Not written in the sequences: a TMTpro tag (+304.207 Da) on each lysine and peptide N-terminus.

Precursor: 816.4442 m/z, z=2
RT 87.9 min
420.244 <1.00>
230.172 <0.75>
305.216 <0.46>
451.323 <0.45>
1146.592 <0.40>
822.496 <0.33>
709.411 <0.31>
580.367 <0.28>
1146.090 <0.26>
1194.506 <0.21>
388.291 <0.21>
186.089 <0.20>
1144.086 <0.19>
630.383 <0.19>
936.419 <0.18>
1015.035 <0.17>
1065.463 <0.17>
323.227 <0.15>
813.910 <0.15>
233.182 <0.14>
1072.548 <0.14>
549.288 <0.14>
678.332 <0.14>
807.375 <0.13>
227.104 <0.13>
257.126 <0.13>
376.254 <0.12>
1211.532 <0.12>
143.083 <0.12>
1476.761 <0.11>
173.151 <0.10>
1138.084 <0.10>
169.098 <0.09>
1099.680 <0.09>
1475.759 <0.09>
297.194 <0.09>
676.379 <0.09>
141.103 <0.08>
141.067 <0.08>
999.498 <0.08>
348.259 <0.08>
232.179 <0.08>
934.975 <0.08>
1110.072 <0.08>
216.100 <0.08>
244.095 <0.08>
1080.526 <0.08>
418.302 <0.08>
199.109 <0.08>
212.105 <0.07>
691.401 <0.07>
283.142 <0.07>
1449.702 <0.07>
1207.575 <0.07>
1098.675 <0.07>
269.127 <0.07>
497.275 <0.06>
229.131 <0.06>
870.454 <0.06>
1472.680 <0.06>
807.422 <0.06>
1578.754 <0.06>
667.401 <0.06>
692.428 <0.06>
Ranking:
  AWNMSASEK [0.90]
Modifications: only the fixed ones
Calculated mass: 1630.8634 Da
Precursor mass error: +6.4 ppm
Matched intensity: 16%
Bonds covered: 6 of 8
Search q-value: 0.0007
Protein's organism: Mus musculus
Peak identities: 451.32 [y1]; 580.37 [y2]; 667.40 [y3]; 376.25 [b1]; 676.38 [b3]; 807.42 [b4]; 348.26 [a1]; 305.22 [whole tag]

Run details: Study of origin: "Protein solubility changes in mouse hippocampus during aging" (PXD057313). The analysed material came from Mus musculus. The digesting enzyme was trypsin. Instrument and fragmentation method: Orbitrap Exploris 480, HCD.